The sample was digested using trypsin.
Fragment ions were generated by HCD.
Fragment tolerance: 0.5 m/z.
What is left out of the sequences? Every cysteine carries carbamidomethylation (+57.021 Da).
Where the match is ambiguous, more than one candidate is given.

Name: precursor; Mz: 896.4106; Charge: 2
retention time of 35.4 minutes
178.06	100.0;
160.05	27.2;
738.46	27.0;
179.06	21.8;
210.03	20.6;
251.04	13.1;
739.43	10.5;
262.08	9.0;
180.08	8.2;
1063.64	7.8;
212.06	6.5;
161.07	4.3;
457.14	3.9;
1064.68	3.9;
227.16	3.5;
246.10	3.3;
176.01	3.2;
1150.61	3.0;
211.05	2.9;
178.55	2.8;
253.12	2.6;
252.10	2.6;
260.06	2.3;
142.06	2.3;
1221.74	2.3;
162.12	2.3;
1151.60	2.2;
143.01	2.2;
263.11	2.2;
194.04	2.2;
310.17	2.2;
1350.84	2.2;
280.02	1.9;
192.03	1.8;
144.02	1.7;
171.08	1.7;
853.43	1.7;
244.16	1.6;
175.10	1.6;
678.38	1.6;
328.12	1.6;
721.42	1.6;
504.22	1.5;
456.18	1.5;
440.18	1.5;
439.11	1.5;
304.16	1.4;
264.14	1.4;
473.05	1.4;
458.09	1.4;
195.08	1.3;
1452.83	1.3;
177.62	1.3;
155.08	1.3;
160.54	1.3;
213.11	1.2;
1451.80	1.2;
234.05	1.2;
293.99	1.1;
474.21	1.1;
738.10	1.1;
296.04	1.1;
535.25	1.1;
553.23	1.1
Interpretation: GGPETEASPLDPHAEER, probability 90%
Modified residues: none; Formula: C74H114N22O30; Precursor neutral mass: 1790.807 Da; Order not fixed by the main ion series: G1-P3, E4-T5, P9-L10, H13-R17
Identified fragments:
* 738.46 = y6
* 739.43 = y6 13C
* 1063.64 = y9
* 212.06 = b3
* 1064.68 = y9 13C
* 1150.61 = y10
* 1221.74 = y11
* 1151.60 = b12
* 194.04 = b3-H2O
* 1350.84 = y12
* 853.43 = y7